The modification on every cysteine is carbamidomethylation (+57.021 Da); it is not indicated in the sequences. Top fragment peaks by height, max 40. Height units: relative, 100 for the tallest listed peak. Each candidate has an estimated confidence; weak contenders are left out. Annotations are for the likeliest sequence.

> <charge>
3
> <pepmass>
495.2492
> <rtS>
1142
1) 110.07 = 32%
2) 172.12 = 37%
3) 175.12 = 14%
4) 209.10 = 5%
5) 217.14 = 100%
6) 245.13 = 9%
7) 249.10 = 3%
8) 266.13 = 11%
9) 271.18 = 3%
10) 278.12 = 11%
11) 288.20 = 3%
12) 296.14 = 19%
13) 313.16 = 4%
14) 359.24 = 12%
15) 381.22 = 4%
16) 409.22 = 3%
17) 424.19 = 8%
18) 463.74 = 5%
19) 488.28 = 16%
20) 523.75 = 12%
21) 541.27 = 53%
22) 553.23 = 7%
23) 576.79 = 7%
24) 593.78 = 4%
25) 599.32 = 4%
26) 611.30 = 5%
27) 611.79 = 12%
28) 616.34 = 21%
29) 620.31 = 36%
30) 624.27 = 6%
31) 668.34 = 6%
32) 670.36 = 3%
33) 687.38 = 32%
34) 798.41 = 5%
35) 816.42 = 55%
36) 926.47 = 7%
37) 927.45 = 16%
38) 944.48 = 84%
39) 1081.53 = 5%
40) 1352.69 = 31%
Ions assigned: 175.12 y1+ +R, 288.20 y2+ +L, 359.24 y3+ +A, 488.28 y4+ +E, 616.34 y5+ +Q, 687.38 y6+ +A, 816.42 y7+ +E, 944.48 y8+ +Q, 1081.53 y9+ +H, 541.27 y9++, 576.79 y10++ +A, 620.31 y11++ +S, 1352.69 y12+ +I, 245.13 b2+ +MI, 271.18 y2-NH3+, 599.32 y5-NH3+, 670.36 y6-NH3+, 798.41 y7-H2O+, 926.47 y8-H2O+, 927.45 y8-NH3+, 463.74 y8-H2O++, 611.30 y11-H2O++, 611.79 y11-NH3++, 668.34 y12-NH3++, 217.14 a2+, 209.10 internal-AH, 266.13 internal-HQ, 278.12 internal-SAH-H2O, 296.14 internal-SAH, 409.22 internal-ISAH, 424.19 internal-SAHQ, 110.07 Imm-H
Candidate: MISAHQEAQEALR (0.99)
Monoisotopic mass: 1482.7249 Da
Error: +0.6 ppm
Backbone bonds with an ion: 12 of 12
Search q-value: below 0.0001
Source protein: Uncharacterized protein (SMACR_03465, A0A8S8ZXP4)
Position in protein: 1114-1126

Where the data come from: Sample from Sordaria macrospora. Conditions of this sample: strain: R19027 (wild type); genotype: wild type; genome: PRJNA391581; material: mycelium; time: 7 days; medium: BMM liquid medium; method: trypsin digestion, pH 8. The digesting enzyme was trypsin.